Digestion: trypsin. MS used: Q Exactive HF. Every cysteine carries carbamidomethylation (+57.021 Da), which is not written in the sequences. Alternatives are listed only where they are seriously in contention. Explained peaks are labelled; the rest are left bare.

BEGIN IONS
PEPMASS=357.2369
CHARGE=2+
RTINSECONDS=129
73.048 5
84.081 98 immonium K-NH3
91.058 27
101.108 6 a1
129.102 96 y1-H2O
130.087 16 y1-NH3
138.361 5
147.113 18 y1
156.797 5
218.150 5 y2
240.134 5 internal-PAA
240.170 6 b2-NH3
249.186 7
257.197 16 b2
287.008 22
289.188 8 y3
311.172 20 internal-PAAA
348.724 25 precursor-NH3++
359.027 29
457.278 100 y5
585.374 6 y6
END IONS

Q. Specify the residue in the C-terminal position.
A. It is lysine (K).

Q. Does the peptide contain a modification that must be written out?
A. Nope.

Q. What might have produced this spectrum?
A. KKPAAAK (confident)

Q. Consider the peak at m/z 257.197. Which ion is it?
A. The ion b2 accounts for m/z 257.197: the first 2 residues (KK), charge 1+.

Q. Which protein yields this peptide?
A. deoxyhypusine synthase (A0A7M7Q0Q1), residues 69 to 75; the same sequence is also encoded elsewhere (other genes: 5).